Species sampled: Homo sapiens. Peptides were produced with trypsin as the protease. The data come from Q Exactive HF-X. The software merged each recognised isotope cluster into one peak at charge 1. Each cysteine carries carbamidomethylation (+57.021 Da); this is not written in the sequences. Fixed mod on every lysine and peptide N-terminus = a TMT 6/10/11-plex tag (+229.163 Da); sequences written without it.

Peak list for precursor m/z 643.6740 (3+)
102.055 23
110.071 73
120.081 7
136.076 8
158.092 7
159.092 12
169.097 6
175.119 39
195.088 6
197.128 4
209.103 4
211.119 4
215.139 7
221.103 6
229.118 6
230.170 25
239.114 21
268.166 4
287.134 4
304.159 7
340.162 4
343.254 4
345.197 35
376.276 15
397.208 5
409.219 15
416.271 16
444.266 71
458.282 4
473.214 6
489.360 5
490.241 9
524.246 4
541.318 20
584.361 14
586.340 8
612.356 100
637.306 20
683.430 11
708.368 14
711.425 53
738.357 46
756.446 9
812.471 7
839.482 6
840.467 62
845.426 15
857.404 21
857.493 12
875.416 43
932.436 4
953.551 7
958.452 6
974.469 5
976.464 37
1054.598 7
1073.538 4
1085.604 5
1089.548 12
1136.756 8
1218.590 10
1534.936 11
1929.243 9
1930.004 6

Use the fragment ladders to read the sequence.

Precursor (3+) at m/z 643.6740: neutral mass 1928.000 Da.

y series read C-terminus first; origin at water plus a proton (19.018):
y1 175.119: +156.101 = R
y2 304.159: +129.040 = E
y3 490.241: +186.082 = W
y4 637.306: +147.065 = F
y5 738.357: +101.051 = T
y6 875.416: +137.059 = H
y7 976.464: +101.048 = T
y8 1089.548: +113.084 = L/I
y9 1218.590: +129.042 = E
Gap from the last y ion to MH+: 710.42 = a stretch that the mass alone does not identify

Reading from the N-terminal end, the b series starts at a proton (1.007):
b1 345.197: +344.190 = D with the terminal +229.16
b2 444.266: +99.069 = V
b3 541.318: +97.052 = P
b4 612.356: +71.038 = A
b5 711.425: +99.069 = V
b6 840.467: +129.042 = E
b7 953.551: +113.084 = L/I
b8 1054.598: +101.047 = T

The peptide in the match is DVPAVEITHTFWER, at 1928.000 Da by calculation. The steps do not tell L from I, so the letters chosen there are not shown by the ladders.

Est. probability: 99%
Fragment matches:
- 175.119: y1
- 304.159: y2
- 490.241: y3
- 637.306: y4
- 738.357: y5
- 875.416: y6
- 976.464: y7
- 1089.548: y8
- 1218.590: y9
- 345.197: b1
- 444.266: b2
- 541.318: b3
- 612.356: b4
- 711.425: b5
- 840.467: b6
- 953.551: b7
- 1054.598: b8
- 158.092: y1-NH3
- 287.134: y2-NH3
- 473.214: y3-NH3
- 857.404: y6-H2O
- 958.452: y7-H2O
- 416.271: a2
- 584.361: a4
- 683.430: a5
- 812.471: a6
- 169.097: int PA
- 197.128: int VP
- 211.119: int TH-CO
- 215.139: int IT
- 221.103: int TH-H2O
- 229.118: int VE
- 239.114: int TH
- 268.166: int VPA
- 340.162: int THT
- 397.208: int PAVE
- 102.055: immonium E
- 110.071: immonium H
- 120.081: immonium F
- 159.092: immonium W
- 230.170: whole tag